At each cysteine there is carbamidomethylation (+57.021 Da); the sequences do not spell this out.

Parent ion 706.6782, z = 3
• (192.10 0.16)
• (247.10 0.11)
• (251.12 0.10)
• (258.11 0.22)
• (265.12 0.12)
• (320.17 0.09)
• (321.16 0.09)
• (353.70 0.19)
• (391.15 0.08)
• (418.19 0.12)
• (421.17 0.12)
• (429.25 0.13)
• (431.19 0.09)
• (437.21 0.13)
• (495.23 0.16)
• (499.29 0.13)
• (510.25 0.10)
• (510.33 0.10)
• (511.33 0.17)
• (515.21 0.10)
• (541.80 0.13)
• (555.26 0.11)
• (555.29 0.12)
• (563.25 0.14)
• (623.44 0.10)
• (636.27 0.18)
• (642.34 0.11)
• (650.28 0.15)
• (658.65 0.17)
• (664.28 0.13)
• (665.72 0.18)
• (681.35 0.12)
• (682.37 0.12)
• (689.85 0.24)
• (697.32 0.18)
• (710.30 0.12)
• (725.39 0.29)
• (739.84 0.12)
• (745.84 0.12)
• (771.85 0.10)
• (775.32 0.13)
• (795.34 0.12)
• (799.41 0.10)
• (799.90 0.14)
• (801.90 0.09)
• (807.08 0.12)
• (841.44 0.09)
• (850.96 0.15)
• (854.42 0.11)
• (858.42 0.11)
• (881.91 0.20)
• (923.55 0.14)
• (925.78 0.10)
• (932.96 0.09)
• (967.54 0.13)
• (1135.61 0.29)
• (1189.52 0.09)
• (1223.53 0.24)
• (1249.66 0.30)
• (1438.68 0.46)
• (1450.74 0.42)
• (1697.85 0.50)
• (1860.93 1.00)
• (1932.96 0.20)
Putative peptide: DAAYTFAENPDHYIHLIK
Conf.: high, 90%
PTMs: none; Theoretical neutral mass: 2117.0218 Da; Precursor mass error: -4.3 ppm; Matched intensity: 31%; Cleavages seen: 8 of 17; Protein: Cilia- and flagella-associated protein 206 (Cfap206, Q6PE87)
Annotated peaks: 1860.93 (y15) | 1697.85 (y14) | 1249.66 (y10) | 1135.61 (y9) | 725.39 (y12^2) | 689.85 (y11^2) | 258.11 (b3) | 923.55 (y7) | 421.17 (b4) | 681.35 (y11-NH3^2) | 510.33 (y4)

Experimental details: The sample material stems from Mus musculus. Experimental condition: material: sperm from caudal epididymis; time: 8 weeks old; multiplexed genotypes: Tmem232 knockout and wild type. enzyme=trypsin. The measurements were made on timsTOF Pro. Multiply charged fragments may be listed at their singly charged m/z, since the data were charge-deconvoluted.